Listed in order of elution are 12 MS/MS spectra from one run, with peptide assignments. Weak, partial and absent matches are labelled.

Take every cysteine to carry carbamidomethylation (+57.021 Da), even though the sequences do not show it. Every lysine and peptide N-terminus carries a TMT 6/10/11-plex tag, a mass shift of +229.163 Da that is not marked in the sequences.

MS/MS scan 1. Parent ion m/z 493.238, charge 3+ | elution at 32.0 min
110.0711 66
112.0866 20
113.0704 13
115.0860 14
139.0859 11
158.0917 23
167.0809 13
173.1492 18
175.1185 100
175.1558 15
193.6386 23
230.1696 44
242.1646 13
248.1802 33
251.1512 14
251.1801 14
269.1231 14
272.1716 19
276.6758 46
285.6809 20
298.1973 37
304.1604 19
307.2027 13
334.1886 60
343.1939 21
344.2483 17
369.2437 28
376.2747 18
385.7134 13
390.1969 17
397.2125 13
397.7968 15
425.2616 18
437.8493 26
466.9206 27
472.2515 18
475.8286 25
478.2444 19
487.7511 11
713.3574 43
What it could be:
- RPS[Phospho]DSGPPAER (confidence 0.99)
What each peak is:
m/z 112.0866: Imm-R-NH3
m/z 158.0917: y1-NH3
m/z 175.1185: y1
m/z 193.6386: b1++
m/z 230.1696: whole tag
m/z 242.1646: b2++
m/z 276.6758: b3-H3PO4++
m/z 304.1604: y2
m/z 334.1886: b4-H3PO4++
m/z 472.2515: y4
m/z 713.3574: y7

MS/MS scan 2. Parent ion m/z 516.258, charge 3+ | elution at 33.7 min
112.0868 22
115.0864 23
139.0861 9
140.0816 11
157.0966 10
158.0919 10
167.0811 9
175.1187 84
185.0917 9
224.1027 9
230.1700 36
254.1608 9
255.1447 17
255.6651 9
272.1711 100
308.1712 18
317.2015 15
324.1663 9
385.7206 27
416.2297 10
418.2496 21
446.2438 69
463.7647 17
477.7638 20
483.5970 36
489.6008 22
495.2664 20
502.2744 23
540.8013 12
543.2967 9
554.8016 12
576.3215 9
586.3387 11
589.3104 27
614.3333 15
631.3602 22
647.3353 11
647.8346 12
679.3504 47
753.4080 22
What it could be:
- SEPARPSPGS[Phospho]PR (confidence 0.99)
What each peak is:
m/z 112.0868: Imm-R-NH3
m/z 157.0966: internal PS-CO
m/z 158.0919: y1-NH3
m/z 167.0811: internal PS-H2O
m/z 175.1187: y1
m/z 185.0917: internal PS
m/z 230.1700: whole tag
m/z 254.1608: y2-H2O
m/z 255.1447: y2-NH3
m/z 272.1711: y2
m/z 317.2015: b1
m/z 385.7206: b5++
m/z 418.2496: a2
m/z 446.2438: b2
m/z 477.7638: b7++
m/z 483.5970: parent-H3PO4+++
m/z 495.2664: y5-H3PO4
m/z 502.2744: y10-H3PO4++
m/z 543.2967: b3
m/z 554.8016: b9++
m/z 586.3387: a4
m/z 589.3104: b10-H3PO4++
m/z 614.3333: b4
m/z 679.3504: y7-H3PO4
m/z 753.4080: b5-NH3

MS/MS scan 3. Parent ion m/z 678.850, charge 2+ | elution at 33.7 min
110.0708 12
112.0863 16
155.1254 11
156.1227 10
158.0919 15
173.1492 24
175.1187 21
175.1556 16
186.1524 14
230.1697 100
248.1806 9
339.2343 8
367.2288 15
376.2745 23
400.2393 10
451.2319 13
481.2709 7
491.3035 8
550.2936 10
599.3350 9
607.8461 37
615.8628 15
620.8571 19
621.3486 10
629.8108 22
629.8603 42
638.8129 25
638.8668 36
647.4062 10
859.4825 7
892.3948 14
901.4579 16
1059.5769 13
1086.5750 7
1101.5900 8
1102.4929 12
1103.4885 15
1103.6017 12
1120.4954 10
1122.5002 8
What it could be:
- TS[Phospho]PDRDK (confidence 0.45)
- T[Phospho]SPDRDK (confidence 0.40)
What each peak is (top candidate):
m/z 112.0863: Imm-R-NH3
m/z 230.1697: whole tag
m/z 376.2745: y1
m/z 400.2393: b2-H3PO4
m/z 491.3035: y2
m/z 629.8603: parent-H3PO4++
m/z 647.4062: y3
m/z 859.4825: y5

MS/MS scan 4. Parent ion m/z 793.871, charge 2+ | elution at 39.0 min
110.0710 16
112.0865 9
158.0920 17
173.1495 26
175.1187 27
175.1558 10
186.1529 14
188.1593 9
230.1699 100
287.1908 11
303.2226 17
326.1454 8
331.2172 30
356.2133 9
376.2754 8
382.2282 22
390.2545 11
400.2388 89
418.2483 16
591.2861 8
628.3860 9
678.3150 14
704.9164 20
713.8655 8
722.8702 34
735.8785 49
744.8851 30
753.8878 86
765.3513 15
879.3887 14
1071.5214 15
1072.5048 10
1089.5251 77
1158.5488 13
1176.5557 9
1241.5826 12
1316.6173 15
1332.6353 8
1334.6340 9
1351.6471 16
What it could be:
- TS[Phospho]PLNSSGSSQGR (confidence 0.95)
What each peak is:
m/z 112.0865: Imm-R-NH3
m/z 158.0920: y1-NH3
m/z 175.1187: y1
m/z 230.1699: whole tag
m/z 303.2226: a1
m/z 331.2172: b1
m/z 400.2388: b2-H3PO4
m/z 591.2861: y6
m/z 678.3150: y7
m/z 744.8851: parent-H3PO4++
m/z 765.3513: y8
m/z 879.3887: y9
m/z 1071.5214: y11-H2O
m/z 1072.5048: y11-NH3
m/z 1089.5251: y11
m/z 1158.5488: y12-H3PO4

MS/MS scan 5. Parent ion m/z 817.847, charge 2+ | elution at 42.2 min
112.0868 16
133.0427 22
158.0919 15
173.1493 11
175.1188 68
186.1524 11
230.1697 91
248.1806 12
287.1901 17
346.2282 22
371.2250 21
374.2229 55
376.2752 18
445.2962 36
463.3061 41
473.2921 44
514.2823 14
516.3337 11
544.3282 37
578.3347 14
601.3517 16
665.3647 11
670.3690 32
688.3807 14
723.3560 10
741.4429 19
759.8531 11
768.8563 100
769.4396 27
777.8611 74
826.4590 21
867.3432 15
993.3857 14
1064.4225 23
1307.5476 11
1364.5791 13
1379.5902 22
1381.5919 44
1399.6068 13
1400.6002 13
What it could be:
- GSVAGS[Phospho]VGCCSER (confidence 0.90)
- GSVAGSVGCCS[Phospho]ER (confidence 0.10)
What each peak is (top candidate):
m/z 112.0868: Imm-R-NH3
m/z 133.0427: Imm-C(cam)
m/z 158.0919: y1-NH3
m/z 175.1188: y1
m/z 230.1697: whole tag
m/z 287.1901: b1
m/z 346.2282: a2
m/z 374.2229: b2
m/z 445.2962: a3
m/z 473.2921: b3
m/z 516.3337: a4
m/z 544.3282: b4
m/z 601.3517: b5
m/z 670.3690: b6-H3PO4
m/z 768.8563: parent-H3PO4++
m/z 769.4396: b7-H3PO4
m/z 826.4590: b8-H3PO4
m/z 867.3432: y7
m/z 993.3857: y9-H3PO4
m/z 1064.4225: y10-H3PO4

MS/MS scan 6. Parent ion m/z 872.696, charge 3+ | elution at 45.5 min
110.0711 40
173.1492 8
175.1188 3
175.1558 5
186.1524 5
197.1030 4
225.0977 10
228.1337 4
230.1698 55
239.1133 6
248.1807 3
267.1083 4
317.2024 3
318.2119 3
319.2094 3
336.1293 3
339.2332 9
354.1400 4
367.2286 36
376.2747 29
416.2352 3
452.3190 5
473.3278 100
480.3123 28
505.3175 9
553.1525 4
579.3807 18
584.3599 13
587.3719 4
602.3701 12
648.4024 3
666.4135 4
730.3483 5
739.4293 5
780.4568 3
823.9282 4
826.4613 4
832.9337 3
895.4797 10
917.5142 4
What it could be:
- HIVSNDS[Phospho]SDS[Phospho]DDESHEPK (confidence 0.35)
- HIVSNDS[Phospho]S[Phospho]DSDDESHEPK (confidence 0.30)
- HIVSNDSS[Phospho]DS[Phospho]DDESHEPK (confidence 0.20)
- another sequence or form (confidence 0.15)
What each peak is (top candidate):
m/z 110.0711: Imm-H
m/z 197.1030: internal SH-CO
m/z 225.0977: internal SH
m/z 230.1698: whole tag
m/z 239.1133: internal HE-CO
m/z 267.1083: internal HE
m/z 336.1293: internal ESH-H2O
m/z 339.2332: a1
m/z 354.1400: internal ESH
m/z 367.2286: b1
m/z 376.2747: y1
m/z 452.3190: a2
m/z 473.3278: y2
m/z 480.3123: b2
m/z 579.3807: b3
m/z 584.3599: y3-H2O
m/z 602.3701: y3
m/z 648.4024: b4-H2O
m/z 666.4135: b4
m/z 739.4293: y4
m/z 780.4568: b5
m/z 826.4613: y5
m/z 895.4797: b6

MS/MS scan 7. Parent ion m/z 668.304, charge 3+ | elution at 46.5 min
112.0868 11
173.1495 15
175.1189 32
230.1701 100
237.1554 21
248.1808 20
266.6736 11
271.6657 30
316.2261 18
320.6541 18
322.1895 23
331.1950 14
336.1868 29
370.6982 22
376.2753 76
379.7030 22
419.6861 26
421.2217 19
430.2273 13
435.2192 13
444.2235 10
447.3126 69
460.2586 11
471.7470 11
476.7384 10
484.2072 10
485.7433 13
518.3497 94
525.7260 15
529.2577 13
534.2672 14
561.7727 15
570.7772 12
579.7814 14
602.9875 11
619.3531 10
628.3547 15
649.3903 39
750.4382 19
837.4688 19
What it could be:
- SRS[Phospho]ES[Phospho]ETSTMAAK (confidence 0.70)
- S[Phospho]RSES[Phospho]ETSTMAAK (confidence 0.15)
- SRS[Phospho]ESET[Phospho]STMAAK (confidence 0.10)
What each peak is (top candidate):
m/z 112.0868: Imm-R-NH3
m/z 230.1701: whole tag
m/z 237.1554: b2++
m/z 271.6657: b3-H3PO4++
m/z 320.6541: b3++
m/z 336.1868: b4-H3PO4++
m/z 376.2753: y1
m/z 419.6861: b5-H3PO4++
m/z 447.3126: y2
m/z 484.2072: b6-H3PO4++
m/z 518.3497: y3
m/z 649.3903: y4
m/z 750.4382: y5
m/z 837.4688: y6

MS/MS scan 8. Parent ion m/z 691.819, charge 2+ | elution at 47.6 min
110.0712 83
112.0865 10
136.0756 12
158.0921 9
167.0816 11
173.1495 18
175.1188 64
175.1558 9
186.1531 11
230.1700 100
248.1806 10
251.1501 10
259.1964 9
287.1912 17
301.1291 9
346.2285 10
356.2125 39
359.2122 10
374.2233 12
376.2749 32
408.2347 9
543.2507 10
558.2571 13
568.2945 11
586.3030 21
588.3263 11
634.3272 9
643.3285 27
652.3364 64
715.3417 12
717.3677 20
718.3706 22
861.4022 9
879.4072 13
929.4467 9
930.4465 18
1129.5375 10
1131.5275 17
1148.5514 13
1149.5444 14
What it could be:
- GS[Phospho]PDEYHLR (confidence 0.98)
What each peak is:
m/z 110.0712: Imm-H
m/z 112.0865: Imm-R-NH3
m/z 136.0756: Imm-Y
m/z 158.0921: y1-NH3
m/z 175.1188: y1
m/z 230.1700: whole tag
m/z 259.1964: a1
m/z 287.1912: b1
m/z 356.2125: b2-H3PO4
m/z 408.2347: y3-NH3
m/z 568.2945: b4-H3PO4
m/z 588.3263: y4
m/z 717.3677: y5
m/z 929.4467: y7

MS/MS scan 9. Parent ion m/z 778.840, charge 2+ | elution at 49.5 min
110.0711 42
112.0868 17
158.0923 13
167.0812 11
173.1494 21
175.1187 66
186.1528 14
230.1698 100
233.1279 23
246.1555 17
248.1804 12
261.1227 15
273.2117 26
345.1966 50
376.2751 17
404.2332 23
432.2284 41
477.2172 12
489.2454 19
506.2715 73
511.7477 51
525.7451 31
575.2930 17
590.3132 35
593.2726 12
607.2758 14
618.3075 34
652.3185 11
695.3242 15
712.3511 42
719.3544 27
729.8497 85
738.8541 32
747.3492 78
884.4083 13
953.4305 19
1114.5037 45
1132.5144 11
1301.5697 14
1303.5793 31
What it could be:
- DSWEHS[Phospho]PYAR (confidence 0.99)
What each peak is:
m/z 110.0711: Imm-H
m/z 112.0868: Imm-R-NH3
m/z 158.0923: y1-NH3
m/z 175.1187: y1
m/z 230.1698: whole tag
m/z 233.1279: internal PY-CO
m/z 246.1555: y2
m/z 261.1227: internal PY
m/z 345.1966: b1
m/z 404.2332: a2
m/z 432.2284: b2
m/z 477.2172: b6-H3PO4++
m/z 489.2454: y4-NH3
m/z 506.2715: y4
m/z 525.7451: b7-H3PO4++
m/z 575.2930: y5-H3PO4
m/z 590.3132: a3
m/z 607.2758: b8-H3PO4++
m/z 618.3075: b3
m/z 712.3511: y6-H3PO4
m/z 719.3544: a4
m/z 729.8497: parent-H3PO4++
m/z 747.3492: b4
m/z 884.4083: b5
m/z 953.4305: b6-H3PO4
m/z 1114.5037: y9-H3PO4

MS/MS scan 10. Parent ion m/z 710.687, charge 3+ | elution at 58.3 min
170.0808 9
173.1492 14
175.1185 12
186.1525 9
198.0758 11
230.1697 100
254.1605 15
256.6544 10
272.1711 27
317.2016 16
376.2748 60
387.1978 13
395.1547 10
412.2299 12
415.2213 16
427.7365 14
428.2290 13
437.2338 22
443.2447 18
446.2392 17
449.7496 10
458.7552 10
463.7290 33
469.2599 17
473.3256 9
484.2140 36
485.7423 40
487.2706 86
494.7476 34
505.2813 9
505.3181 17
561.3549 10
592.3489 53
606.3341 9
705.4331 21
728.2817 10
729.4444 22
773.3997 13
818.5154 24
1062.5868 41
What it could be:
- STS[Phospho]PRDDEDIISEK (confidence 0.95)
What each peak is:
m/z 230.1697: whole tag
m/z 254.1605: internal PR
m/z 317.2016: b1
m/z 376.2748: y1
m/z 428.2290: b6-H3PO4++
m/z 484.2140: internal PRDD
m/z 485.7423: b7-H3PO4++
m/z 487.2706: b3-H3PO4
m/z 505.3181: y2
m/z 592.3489: y3
m/z 705.4331: y4
m/z 728.2817: internal PRDDED
m/z 773.3997: y11++
m/z 818.5154: y5
m/z 1062.5868: y7

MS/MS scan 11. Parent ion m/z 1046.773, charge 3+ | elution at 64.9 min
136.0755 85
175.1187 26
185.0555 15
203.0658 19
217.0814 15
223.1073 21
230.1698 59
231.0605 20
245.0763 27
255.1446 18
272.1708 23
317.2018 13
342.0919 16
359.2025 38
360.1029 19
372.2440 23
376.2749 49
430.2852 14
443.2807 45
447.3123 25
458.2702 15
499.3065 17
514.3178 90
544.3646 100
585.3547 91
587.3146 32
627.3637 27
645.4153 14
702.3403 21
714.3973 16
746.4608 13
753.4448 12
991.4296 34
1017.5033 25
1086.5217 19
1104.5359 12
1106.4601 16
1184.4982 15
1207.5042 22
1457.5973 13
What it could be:
- SIS[Phospho]QSSTDSYSSAASYTDSSDDEVSPR (confidence 0.75)
- SISQS[Phospho]STDSYSSAASYTDSSDDEVSPR (confidence 0.15)
- SISQSS[Phospho]TDSYSSAASYTDSSDDEVSPR (confidence 0.05)
What each peak is (top candidate):
m/z 136.0755: Imm-Y
m/z 175.1187: y1
m/z 185.0555: internal DS-H2O
m/z 203.0658: internal DS
m/z 217.0814: internal TD
m/z 230.1698: whole tag
m/z 231.0605: internal DD
m/z 245.0763: internal DE
m/z 255.1446: y2-NH3
m/z 272.1708: y2
m/z 317.2018: b1
m/z 342.0919: internal DDE-H2O
m/z 359.2025: y3
m/z 360.1029: internal DDE
m/z 430.2852: b2
m/z 458.2702: y4
m/z 499.3065: b3-H3PO4
m/z 587.3146: y5
m/z 627.3637: b4-H3PO4
m/z 702.3403: y6
m/z 714.3973: b5-H3PO4
m/z 991.4296: y9
m/z 1017.5033: b8-H3PO4
m/z 1104.5359: b9-H3PO4
m/z 1106.4601: y10
m/z 1184.4982: b9-H2O
m/z 1207.5042: y11
m/z 1457.5973: y13

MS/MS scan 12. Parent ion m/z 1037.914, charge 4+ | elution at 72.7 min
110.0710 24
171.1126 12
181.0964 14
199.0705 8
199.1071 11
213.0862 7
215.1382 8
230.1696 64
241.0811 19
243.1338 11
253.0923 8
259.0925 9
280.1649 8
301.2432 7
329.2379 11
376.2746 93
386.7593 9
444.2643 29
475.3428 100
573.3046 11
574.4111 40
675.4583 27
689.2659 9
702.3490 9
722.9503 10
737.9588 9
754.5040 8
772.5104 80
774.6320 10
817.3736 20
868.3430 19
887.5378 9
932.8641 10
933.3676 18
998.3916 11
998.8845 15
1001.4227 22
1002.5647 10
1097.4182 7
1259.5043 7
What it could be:
- VDEEDS[Phospho]DEESHHDEMS[Phospho]EQEEELEDDPTVVK (confidence 0.85)
- another sequence or form (confidence 0.15)
What each peak is:
m/z 110.0710: Imm-H
m/z 171.1126: internal PT-CO
m/z 181.0964: internal PT-H2O
m/z 199.1071: internal PT
m/z 213.0862: internal DP
m/z 215.1382: internal EL-CO
m/z 230.1696: whole tag
m/z 241.0811: internal EE-H2O
m/z 243.1338: internal EL
m/z 253.0923: internal HD
m/z 259.0925: internal EE
m/z 301.2432: a1
m/z 329.2379: b1
m/z 376.2746: y1
m/z 386.7593: y5++
m/z 444.2643: b2
m/z 475.3428: y2
m/z 573.3046: b3
m/z 574.4111: y3
m/z 675.4583: y4
m/z 702.3490: b4
m/z 754.5040: y5-H2O
m/z 772.5104: y5
m/z 817.3736: b5
m/z 868.3430: b13-H3PO4++
m/z 887.5378: y6
m/z 932.8641: b14-H3PO4++
m/z 933.3676: b14-H3PO4++ isotope
m/z 998.3916: b15-H3PO4++
m/z 998.8845: b15-H3PO4++ isotope
m/z 1001.4227: b7-H3PO4
m/z 1002.5647: y7
m/z 1259.5043: b9-H3PO4

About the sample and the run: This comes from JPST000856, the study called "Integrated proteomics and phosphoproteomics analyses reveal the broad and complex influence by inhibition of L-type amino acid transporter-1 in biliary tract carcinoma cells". The sample comes from Homo sapiens. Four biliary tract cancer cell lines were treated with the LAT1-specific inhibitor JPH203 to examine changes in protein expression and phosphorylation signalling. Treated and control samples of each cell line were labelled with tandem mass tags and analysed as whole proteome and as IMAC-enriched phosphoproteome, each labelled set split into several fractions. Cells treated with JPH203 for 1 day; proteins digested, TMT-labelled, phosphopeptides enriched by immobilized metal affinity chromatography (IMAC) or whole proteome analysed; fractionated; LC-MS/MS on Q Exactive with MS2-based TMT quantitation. Experimental condition: strain: KKU-055; material: biliary tract cancer cells; extract: IMAC phosphopeptide enrichment. Protein cleavage by trypsin. The instrument used was Q Exactive.